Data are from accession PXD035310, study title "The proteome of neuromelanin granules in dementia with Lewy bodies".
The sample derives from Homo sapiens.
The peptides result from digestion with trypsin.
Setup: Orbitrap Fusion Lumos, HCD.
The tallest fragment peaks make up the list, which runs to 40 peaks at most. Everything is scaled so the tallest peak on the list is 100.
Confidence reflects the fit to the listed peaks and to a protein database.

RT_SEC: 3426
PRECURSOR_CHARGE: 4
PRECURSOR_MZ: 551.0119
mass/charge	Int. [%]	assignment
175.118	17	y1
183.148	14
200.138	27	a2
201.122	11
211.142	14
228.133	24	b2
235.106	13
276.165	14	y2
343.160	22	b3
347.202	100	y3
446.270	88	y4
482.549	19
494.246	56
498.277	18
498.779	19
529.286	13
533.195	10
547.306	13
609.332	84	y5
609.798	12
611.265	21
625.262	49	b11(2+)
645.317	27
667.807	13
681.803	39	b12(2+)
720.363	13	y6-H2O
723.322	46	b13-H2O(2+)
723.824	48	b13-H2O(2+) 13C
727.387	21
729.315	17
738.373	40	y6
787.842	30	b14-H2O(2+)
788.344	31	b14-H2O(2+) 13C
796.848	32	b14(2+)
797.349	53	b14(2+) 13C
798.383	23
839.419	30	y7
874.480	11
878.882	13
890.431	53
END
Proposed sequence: (cam)-VADPDHDHTGFLTEYVATR (prob. 70%)
Observed mass: 2200.018 Da